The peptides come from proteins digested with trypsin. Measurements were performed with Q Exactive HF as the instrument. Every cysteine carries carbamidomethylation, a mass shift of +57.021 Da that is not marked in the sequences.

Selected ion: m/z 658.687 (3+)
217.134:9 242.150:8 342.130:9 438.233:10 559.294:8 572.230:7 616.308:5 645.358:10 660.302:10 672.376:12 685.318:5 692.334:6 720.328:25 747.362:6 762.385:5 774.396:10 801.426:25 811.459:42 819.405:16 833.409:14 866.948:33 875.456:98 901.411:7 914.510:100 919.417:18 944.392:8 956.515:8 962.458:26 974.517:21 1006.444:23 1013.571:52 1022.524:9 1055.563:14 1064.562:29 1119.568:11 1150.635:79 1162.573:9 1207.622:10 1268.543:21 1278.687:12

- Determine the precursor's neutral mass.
  The value is 1973.039 Da, the product of (m/z − 1.00728) and 3.

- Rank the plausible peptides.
  LQPEDLQHVLELQQQR
Assignment confidence: 99%

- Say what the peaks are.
    242.150 b2
  342.130 int. PED
  559.294 y4
  672.376 y5
  720.328 int. PEDLQH
  801.426 y6
  866.948 y14++
  914.510 y7
  1013.571 y8
  1150.635 y9
  1278.687 y10

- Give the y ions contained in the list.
  y4, y5, y6, y7, y8, y9, y10 and y14.

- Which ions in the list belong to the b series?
  b2.

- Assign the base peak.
  m/z 914.510 corresponds to y7, i.e. the last 7 residues (LELQQQR), charge 1+.

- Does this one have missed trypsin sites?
  No.